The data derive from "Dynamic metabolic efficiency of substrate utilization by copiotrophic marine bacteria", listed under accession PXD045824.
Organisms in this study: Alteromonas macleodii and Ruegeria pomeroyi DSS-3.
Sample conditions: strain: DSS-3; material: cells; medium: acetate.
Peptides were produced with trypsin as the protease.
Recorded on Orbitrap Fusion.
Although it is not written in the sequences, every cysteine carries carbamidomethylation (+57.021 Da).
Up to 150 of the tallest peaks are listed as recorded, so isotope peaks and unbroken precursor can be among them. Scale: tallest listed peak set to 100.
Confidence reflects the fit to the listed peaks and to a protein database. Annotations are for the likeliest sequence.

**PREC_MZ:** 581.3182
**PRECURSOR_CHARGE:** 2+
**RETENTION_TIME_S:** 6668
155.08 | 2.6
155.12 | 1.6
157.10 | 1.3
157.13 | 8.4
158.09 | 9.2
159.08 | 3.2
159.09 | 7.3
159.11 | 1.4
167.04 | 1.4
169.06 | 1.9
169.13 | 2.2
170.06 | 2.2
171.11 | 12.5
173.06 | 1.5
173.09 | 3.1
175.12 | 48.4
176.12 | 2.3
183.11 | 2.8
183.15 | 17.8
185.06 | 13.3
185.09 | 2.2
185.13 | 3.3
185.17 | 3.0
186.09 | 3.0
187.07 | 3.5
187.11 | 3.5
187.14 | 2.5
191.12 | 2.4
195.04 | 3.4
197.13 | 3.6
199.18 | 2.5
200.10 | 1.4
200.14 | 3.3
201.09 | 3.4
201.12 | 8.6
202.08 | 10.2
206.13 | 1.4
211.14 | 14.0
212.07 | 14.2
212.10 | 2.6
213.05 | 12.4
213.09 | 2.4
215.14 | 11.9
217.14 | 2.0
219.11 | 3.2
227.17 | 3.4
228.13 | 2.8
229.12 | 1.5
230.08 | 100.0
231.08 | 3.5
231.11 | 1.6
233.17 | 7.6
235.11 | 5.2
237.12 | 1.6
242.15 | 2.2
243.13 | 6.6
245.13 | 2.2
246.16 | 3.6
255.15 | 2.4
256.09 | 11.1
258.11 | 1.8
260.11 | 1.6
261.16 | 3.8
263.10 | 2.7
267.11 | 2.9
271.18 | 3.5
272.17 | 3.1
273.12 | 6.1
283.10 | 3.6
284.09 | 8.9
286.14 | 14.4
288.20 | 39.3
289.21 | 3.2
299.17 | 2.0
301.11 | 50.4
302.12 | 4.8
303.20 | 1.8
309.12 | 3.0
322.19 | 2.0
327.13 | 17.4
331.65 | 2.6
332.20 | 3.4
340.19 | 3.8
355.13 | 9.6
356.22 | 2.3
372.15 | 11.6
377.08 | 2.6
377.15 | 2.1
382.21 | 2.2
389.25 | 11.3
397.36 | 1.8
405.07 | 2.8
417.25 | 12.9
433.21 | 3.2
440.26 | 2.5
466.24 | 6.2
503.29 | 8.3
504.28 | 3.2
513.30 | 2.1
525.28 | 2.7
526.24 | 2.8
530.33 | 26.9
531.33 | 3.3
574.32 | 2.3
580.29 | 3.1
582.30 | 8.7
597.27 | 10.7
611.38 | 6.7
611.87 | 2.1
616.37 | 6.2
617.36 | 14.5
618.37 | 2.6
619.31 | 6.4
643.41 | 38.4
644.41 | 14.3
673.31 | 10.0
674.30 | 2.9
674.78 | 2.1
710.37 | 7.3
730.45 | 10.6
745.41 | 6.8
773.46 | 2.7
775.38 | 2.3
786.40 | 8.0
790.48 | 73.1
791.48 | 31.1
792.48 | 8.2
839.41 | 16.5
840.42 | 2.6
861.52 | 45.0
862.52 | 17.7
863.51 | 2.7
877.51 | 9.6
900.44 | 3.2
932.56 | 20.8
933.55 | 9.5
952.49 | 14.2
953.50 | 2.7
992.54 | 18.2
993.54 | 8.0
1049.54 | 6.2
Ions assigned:
y1: 175.12
y2: 288.20
y3: 417.25
y4: 530.33
y5: 643.41
y6: 790.48
y7: 861.52
y8: 932.56
b2: 230.08
b3: 301.11
b4: 372.15
y1-NH3: 158.09
y2-NH3: 271.18
y4-NH3: 513.30
y6-NH3: 773.46
b2-H2O: 212.07
b2-NH3: 213.05
b3-H2O: 283.10
b3-NH3: 284.09
b4-NH3: 355.13
a2: 202.08
a3: 273.12
NA internal: 186.09
AF-CO internal: 191.12
LL-CO internal: 199.18
LE-CO internal: 215.14
AF internal: 219.11
LL internal: 227.17
FL-CO internal: 233.17
LE internal: 243.13
FL internal: 261.16
AFL internal: 332.20
LLE internal: 356.22
FLLE internal: 503.29
y1 M+1: 176.12
b2 M+1: 231.08
y2 M+1: 289.21
b3 M+1: 302.12
y4 M+1: 531.33
y5 M+1: 644.41
y6 M+1: 791.48
y6 M+2: 792.48
y7 M+1: 862.52
y8 M+1: 933.55
Likeliest peptide: DNAAFLLELR
Confidence in the match: very strong, 99%
Calculated mass: 1160.6190 Da
Mass error: +2.5 ppm
Explained intensity: 59%
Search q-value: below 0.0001
Protein: DNA-3-methyladenine glycosylase I (SPO1129, Q5LUC5)
Taxon: Ruegeria pomeroyi
Measured neutral mass: 1160.622 Da
Order taken from the database: D1-N2
Probable co-eluting peptide: LPLEIMGFSR/2 at m/z 581.82, with b2 211.14, y4 466.24, y6 710.37, y7 839.41, y8 952.49, y9 1049.54